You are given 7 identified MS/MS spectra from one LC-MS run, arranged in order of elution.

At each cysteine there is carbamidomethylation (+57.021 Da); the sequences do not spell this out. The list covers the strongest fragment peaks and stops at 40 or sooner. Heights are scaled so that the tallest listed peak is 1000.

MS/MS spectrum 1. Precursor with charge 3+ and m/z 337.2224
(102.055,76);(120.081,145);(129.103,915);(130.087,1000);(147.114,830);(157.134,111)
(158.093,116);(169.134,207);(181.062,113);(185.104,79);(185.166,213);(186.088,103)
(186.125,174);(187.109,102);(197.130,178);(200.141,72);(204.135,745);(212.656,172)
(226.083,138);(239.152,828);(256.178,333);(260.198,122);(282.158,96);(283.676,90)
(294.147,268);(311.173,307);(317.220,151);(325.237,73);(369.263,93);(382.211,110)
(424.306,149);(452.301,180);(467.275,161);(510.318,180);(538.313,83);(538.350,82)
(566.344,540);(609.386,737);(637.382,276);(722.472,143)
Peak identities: 147.114: y1+ +K | 260.198: y2+ +I | 369.263: b3+ +IVR | 129.103: y1-H2O+ | 130.087: y1-NH3+ | 185.166: a2+ | 311.173: int(PVN) | 382.211: int(PVNA) | 452.301: int(VRPV) | 467.275: int(RPVN)
Candidate: IVRPVNAIK
Probability: 0.90
Elemental formula: C46H84N14O11
Theoretical neutral mass: 1008.6444 Da
Source protein: Pyruvate synthase (nifJ, D5RD18)
Observed mass: 1008.645 Da

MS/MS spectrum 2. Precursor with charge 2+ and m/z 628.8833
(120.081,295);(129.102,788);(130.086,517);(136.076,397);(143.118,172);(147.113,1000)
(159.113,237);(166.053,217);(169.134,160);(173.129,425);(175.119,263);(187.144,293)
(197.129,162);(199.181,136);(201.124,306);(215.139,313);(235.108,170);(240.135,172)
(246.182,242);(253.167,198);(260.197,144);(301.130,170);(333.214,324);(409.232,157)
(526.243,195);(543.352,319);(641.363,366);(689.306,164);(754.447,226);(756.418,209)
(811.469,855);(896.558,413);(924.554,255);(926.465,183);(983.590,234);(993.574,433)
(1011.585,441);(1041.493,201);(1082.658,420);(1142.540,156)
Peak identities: 147.113: y1+ +K | 246.182: y2+ +V | 333.214: y3+ +S | 641.363: b5+ | 754.447: b6+ +I | 811.469: b7+ +G | 924.554: b8+ +I | 1011.585: b9+ +S | 129.102: y1-H2O+ | 130.086: y1-NH3+ | 253.167: b2-NH3+ | 993.574: b9-H2O+ | 896.558: a8+ | 983.590: a9+
Candidate: IRLEEIGISVK
Probability: 0.99
Elemental formula: C56H101N15O17
Theoretical neutral mass: 1255.7500 Da
Source protein: ABC transporter, substrate-binding protein, family 5 (HMPREF0397_0770, D5RC35)
Observed mass: 1255.752 Da

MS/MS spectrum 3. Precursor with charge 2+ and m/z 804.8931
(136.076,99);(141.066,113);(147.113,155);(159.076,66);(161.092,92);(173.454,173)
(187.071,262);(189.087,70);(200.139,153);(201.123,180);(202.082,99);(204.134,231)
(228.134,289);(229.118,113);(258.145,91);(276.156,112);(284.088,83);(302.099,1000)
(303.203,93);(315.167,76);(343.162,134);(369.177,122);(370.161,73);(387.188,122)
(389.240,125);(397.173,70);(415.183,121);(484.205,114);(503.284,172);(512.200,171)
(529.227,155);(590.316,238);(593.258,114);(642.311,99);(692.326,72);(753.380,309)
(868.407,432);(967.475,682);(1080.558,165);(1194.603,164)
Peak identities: 147.113: y1+ +K | 276.156: y2+ +E | 389.240: y3+ +L | 503.284: y4+ +N | 590.316: y5+ +S | 753.380: y6+ +Y | 868.407: y7+ +D | 967.475: y8+ +V | 1080.558: y9+ +I | 1194.603: y10+ +N | 187.071: b2+ +AD | 302.099: b3+ +D | 415.183: b4+ +L | 529.227: b5+ +N | 642.311: b6+ +I | 258.145: y2-H2O+ | 284.088: b3-H2O+ | 397.173: b4-H2O+ | 512.200: b5-NH3+ | 159.076: a2+ | 387.188: a4+ | 200.139: int(LN-CO) | 201.123: int(DL-CO) | 202.082: int(SN) | 228.134: int(LN) | 229.118: int(DL) | 315.167: int(SNL) | 343.162: int(DLN) | 136.076: imm(Y)
Candidate: ADDLNIVDYSNLEK
Probability: 0.99
Elemental formula: C69H109N17O27
Theoretical neutral mass: 1607.7679 Da
Source protein: Amidinotransferase (HMPREF0397_0388, D5RB03)
Observed mass: 1607.772 Da

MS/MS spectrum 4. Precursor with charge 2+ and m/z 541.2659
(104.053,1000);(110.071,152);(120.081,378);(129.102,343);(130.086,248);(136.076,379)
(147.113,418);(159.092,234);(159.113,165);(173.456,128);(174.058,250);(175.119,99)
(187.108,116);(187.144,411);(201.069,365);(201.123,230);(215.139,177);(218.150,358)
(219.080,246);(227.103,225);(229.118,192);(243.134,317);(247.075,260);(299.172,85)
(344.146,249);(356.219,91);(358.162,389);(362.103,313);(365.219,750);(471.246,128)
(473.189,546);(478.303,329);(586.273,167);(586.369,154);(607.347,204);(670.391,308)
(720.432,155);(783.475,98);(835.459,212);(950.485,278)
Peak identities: 147.113: y1+ +K | 218.150: y2+ +A | 365.219: y3+ +F | 478.303: y4+ +I | 607.347: y5+ +E | 720.432: y6+ +L | 835.459: y7+ +D | 950.485: y8+ +D | 247.075: b2+ +MD | 362.103: b3+ +D | 129.102: y1-H2O+ | 130.086: y1-NH3+ | 201.123: y2-NH3+ | 219.080: a2+ | 215.139: int(LE-CO) | 229.118: int(DL) | 243.134: int(LE) | 344.146: int(DDL) | 356.219: int(LEI) | 358.162: int(DLE) | 471.246: int(DLEI) | 473.189: int(DDLE) | 104.053: imm(M) | 120.081: imm(F)
Candidate: MDDLEIFAK
Probability: 0.99
Elemental formula: C48H76N10O16S
Theoretical neutral mass: 1080.5161 Da
Source protein: Riboflavin biosynthesis protein RibBA (ribA, D5RAX5)
Observed mass: 1080.517 Da

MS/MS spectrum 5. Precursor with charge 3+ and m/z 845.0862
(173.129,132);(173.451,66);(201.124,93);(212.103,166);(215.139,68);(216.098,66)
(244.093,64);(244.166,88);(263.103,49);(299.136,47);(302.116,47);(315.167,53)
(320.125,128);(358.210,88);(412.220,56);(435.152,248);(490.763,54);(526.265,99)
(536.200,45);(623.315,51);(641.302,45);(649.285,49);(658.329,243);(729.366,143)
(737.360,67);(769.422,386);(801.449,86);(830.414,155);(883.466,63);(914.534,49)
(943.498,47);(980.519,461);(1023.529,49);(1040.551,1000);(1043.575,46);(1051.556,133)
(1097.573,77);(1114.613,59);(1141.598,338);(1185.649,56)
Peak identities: 244.166: y2+ +PK | 358.210: y3+ +N | 769.422: y7+ | 883.466: y8+ +N | 980.519: y9+ +P | 490.763: y9++ | 1051.556: y10+ +A | 201.124: b2+ +SL | 315.167: b3+ +N | 173.129: a2+ | 299.136: int(NPS) | 412.220: int(PSNI) | 526.265: int(PSNIN) | 623.315: int(PNPSNI)
Candidate: SLNEGATLMSVNTYAPNPSNINPK picked at isotope +1
Probability: 0.90
Elemental formula: C108H174N30O38S
Theoretical neutral mass: 2531.2326 Da
Observed mass: 2532.237 Da (M+1 peak)

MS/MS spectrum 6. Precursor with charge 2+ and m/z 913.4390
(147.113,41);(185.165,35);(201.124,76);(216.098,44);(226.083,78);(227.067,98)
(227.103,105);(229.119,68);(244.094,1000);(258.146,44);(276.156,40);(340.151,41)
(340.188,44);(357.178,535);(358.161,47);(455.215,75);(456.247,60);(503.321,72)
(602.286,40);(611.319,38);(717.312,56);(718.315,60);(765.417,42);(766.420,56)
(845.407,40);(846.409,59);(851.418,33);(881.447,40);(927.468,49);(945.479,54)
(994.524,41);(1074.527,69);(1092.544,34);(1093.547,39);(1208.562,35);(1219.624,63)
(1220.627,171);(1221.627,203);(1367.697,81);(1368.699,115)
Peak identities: 147.113: y1+ +K | 276.156: y2+ +E | 851.418: y7+ | 1208.562: y10+ +GYH | 229.119: b2+ +DL | 358.161: b3+ +E | 258.146: y2-H2O+ | 340.151: b3-H2O+ | 201.124: a2+
Candidate: DLEFIGYHGLFEEEK
Probability: 0.90
Elemental formula: C85H120N18O27
Theoretical neutral mass: 1824.8570 Da
Source protein: Bifunctional folate synthesis protein (folK, D5RF45)
Observed mass: 1824.863 Da

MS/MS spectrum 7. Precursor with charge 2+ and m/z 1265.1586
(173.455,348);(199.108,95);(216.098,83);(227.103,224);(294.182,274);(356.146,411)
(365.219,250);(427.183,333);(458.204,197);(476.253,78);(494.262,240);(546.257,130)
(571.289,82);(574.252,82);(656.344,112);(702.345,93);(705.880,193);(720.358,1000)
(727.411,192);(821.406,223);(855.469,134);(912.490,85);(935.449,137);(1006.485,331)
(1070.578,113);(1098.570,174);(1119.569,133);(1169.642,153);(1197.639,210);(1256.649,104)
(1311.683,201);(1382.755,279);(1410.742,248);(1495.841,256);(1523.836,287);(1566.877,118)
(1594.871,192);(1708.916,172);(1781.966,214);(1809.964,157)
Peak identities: 294.182: y2+ +FK | 365.219: y3+ +A | 494.262: y4+ +E | 720.358: y6+ +PE | 821.406: y7+ +T | 935.449: y8+ +N | 1006.485: y9+ +A | 1119.569: y10+ +I | 727.411: b6+ | 855.469: b7+ +Q | 912.490: b8+ +G | 1098.570: b9+ +W | 1197.639: b10+ +V | 1311.683: b11+ +N | 656.344: b11++ | 1410.742: b12+ +V | 705.880: b12++ | 1523.836: b13+ +I | 1594.871: b14+ +A | 1708.916: b15+ +N | 1809.964: b16+ +T | 476.253: y4-H2O+ | 702.345: y6-H2O+ | 1070.578: a9+ | 1169.642: a10+ | 1382.755: a12+ | 1495.841: a13+ | 1566.877: a14+ | 1781.966: a16+ | 1256.649: prec-NH3++ | 199.108: int(TP) | 216.098: int(NT) | 227.103: int(PE) | 356.146: int(PEE) | 427.183: int(PEEA) | 574.252: int(PEEAF)
Candidate: INTRLEQGWVNVIANTPEEAFK
Probability: 0.99
Elemental formula: C113H177N31O35
Theoretical neutral mass: 2528.3023 Da
Source protein: Urocanate hydratase (hutU, D5RDU2)
Observed mass: 2528.303 Da

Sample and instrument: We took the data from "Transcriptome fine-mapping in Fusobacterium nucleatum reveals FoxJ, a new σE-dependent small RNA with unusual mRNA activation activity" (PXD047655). Source organism: Fusobacterium nucleatum subsp. nucleatum ATCC 23726. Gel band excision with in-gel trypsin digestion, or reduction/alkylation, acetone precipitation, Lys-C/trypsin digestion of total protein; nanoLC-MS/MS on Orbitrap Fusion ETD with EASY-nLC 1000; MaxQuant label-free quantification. The sample: strain: ATCC 23726; material: cells; genome: NZ_CP028109.1. The proteins had been digested by trypsin. Precursors were fragmented using HCD; instrument: Orbitrap Fusion.